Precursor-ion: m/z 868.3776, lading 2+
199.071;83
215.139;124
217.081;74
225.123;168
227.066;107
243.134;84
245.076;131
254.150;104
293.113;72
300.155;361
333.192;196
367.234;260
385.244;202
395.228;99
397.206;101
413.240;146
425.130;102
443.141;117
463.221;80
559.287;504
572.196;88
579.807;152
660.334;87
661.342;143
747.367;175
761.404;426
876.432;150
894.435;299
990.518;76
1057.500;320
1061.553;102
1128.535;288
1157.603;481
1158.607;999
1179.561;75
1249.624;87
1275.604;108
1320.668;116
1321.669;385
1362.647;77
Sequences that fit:
1. EDESFAYFSTPEWK | confident
Calculated mass: 1734.7413 Da
Backbone bonds with an ion: 10 of 13
Precursor neutral mass: 1734.741 Da
Peptide ends: one end was not made by the enzyme
Stretches of unproven order: E1-D2, P11-E12, W13-K14
Interpreted peaks: y2 (333.192), y4 (559.287), y5 (660.334), y6 (747.367), y7 (894.435), y8 (1057.500), y9 (1128.535), y10 (1275.604), y11 (1362.647), b2 (245.076), y7-H2O (876.432), b2-H2O (227.066), b4-H2O (443.141), a2 (217.081)

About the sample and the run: The material is from Aquifex aeolicus. Conditions of this sample: strain: VF5; material: cells; medium: SME mineral medium with thiosulfate under H2/CO2; time: late exponential phase; extract: total protein extract (5% SDS), S-Trap digestion. Peptides were produced with trypsin as the protease. The peptide ions were fragmented by HCD; the mass spectrometer was Q Exactive.